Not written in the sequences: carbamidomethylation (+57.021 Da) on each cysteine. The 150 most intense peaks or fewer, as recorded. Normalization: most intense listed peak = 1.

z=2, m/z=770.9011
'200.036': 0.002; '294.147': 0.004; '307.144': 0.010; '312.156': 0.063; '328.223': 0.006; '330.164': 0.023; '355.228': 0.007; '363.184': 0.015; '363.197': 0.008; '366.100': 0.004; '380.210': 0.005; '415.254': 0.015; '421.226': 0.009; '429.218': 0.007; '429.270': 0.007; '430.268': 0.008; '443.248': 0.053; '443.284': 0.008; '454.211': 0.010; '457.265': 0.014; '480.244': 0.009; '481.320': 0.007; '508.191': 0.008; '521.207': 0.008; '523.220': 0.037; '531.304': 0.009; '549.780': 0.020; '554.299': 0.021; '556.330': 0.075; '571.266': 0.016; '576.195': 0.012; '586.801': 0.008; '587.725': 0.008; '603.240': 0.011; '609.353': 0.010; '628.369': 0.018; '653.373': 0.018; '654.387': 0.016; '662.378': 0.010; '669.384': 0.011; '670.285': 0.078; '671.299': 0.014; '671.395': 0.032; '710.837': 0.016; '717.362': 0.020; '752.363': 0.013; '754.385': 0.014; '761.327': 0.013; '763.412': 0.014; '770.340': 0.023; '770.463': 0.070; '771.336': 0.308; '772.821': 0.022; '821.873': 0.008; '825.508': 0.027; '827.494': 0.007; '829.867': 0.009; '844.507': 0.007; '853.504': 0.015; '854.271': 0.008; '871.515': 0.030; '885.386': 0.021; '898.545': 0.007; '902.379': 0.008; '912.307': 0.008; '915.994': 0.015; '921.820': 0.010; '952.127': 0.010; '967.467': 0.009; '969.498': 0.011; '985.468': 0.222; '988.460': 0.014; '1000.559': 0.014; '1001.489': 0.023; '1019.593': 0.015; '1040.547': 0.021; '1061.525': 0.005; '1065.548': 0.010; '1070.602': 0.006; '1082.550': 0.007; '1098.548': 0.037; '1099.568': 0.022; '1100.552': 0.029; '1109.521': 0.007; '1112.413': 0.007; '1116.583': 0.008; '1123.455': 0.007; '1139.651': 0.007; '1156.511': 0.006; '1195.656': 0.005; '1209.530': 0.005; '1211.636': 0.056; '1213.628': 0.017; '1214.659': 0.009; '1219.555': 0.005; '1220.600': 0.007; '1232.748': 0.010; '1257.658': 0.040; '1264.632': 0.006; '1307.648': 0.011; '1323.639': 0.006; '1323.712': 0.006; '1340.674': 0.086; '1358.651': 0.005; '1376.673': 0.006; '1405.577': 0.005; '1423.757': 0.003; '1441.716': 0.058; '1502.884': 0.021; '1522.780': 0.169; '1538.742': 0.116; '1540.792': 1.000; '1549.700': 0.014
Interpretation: VTELLK[hydroxyisobutyryl]TFCESK (prob. 90%)
Modifications: hydroxyisobutyrylation on K6 | Formula: C68H113N15O23S | Mass error: +1.4 ppm | Explained intensity: 54% | Bonds covered: 9 of 11 | Species: Mus musculus | Residues the ladder does not order: K6-T7, S11-K12
Annotated peaks:
prec	1540.792
y7	985.468
y10	1340.674
y5	670.285
b5	556.330
b3-H2O	312.156
y11	1441.716
y9	1211.636
b4	443.248
y4	523.220
y8	1098.548
b7	871.515
b3	330.164
y8^2	549.780
y3	363.184
b7-H2O	853.504
a4	415.254
b8-H2O	1000.559
TELL internal	457.265
b10	1307.648
y7-H2O	967.467
LK[hydroxyisobutyryl]T internal	429.270
y10-NH3	1323.639
b11-H2O	1376.673

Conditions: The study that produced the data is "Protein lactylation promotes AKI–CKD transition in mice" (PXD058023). The analysed material came from Mus musculus. Recorded for this sample: material: kidney. Protease: trypsin. Acquisition instrument: timsTOF Pro. The peak lists were processed by MaxQuant, which moves fragments of known charge to their 1+ m/z.